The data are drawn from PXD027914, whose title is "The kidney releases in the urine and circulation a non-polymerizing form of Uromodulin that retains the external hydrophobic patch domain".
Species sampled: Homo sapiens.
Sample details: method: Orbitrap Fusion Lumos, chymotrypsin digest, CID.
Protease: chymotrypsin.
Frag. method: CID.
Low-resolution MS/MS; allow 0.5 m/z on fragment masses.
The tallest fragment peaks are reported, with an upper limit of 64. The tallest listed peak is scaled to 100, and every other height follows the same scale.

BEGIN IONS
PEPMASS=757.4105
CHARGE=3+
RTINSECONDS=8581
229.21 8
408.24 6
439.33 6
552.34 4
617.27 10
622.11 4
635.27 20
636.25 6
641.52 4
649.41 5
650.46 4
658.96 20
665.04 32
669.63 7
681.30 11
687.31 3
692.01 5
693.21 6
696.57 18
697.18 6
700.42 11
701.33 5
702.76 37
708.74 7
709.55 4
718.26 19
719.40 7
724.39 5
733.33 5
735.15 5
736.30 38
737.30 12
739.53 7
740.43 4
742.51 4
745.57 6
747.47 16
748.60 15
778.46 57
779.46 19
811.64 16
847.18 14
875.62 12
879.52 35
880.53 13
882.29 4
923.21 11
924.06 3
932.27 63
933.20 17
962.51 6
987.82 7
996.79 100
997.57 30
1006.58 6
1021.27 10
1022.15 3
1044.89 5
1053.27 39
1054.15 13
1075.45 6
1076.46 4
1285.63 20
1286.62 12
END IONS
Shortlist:
- GATPAAIEKAVQEAQRAGIEIF | 0.90
Formula: C100H164N28O32
Monoisotopic mass: 2269.2066 Da
Mass error: +1.3 ppm
Explained intensity: 41%
Cleavages seen: 9 of 21
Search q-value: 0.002
Organism: Homo sapiens
Termini: one end was not made by the enzyme
Stretches of unproven order: G1-T3, P4-A14
Fragment assignments: 408.24 [y3], 649.41 [y6], 665.04 [b20+++], 669.63 [b14++], 681.30 [y19+++ or y12++], 702.76 [b21+++], 724.39 [b15-H2O++], 733.33 [b15++], 811.64 [b16++], 847.18 [b17++], 875.62 [b18++], 923.21 [b19-H2O++], 932.27 [b19++], 996.79 [b20++], 1021.27 [y19++], 1053.27 [b21++]